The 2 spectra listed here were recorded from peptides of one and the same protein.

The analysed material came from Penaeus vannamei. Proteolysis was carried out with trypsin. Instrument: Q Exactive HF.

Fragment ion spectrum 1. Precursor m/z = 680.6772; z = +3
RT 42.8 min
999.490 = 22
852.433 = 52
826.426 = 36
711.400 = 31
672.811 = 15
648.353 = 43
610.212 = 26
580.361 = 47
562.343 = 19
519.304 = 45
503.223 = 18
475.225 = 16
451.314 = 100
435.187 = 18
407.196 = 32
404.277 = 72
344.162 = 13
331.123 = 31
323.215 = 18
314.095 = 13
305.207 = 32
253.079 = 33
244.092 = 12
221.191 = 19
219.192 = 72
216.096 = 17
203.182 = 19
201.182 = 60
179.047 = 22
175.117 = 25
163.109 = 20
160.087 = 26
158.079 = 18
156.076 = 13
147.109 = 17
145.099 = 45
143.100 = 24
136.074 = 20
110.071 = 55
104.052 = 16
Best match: [iTRAQ8plex]-VN[Deamidated]EFGFSQDMEK[iTRAQ8plex] (confidence 99%)
Peaks accounted for: {"y1": 451.314, "b1": 404.277, "b5": 852.433, "y2": 580.361, "b2": 519.304, "b3": 648.353, "y4": 826.426, "whole tag": 305.207, "y3": 711.400, "int SQD": 331.123, "b6": 999.490, "y2-H2O": 562.343, "imm(M)": 104.052}

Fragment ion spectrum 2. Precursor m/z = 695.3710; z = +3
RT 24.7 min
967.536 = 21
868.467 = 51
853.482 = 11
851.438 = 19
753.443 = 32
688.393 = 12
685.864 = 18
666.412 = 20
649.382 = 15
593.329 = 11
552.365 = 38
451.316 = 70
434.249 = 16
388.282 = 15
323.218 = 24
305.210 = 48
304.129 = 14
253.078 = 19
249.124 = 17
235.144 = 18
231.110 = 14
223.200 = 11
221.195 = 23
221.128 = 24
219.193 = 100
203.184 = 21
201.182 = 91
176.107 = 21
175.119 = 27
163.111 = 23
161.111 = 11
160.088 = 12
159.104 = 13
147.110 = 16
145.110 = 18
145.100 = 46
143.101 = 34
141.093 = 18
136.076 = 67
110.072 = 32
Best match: FTDK[iTRAQ8plex]GTYVDSNTK[iTRAQ8plex] (confidence 99%)
Peaks accounted for: {"y1": 451.316, "imm(Y)": 136.076, "y5": 868.467, "y2": 552.365, "y4": 753.443, "a2": 221.128, "y6": 967.536, "y3": 666.412, "y5-NH3": 851.438, "b2": 249.124, "y3-NH3": 649.382, "b2-H2O": 231.110, "b5": 853.482}

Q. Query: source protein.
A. Putative cleft lip and palate transmembrane protein 1-like (C7M84_004610, A0A3R7PMI9).

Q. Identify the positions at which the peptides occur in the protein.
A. FTDKGTYVDSNTK (443-455), VNEFGFSQDMEK (581-592).

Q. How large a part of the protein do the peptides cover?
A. 4%, that is 25 of 623 residues.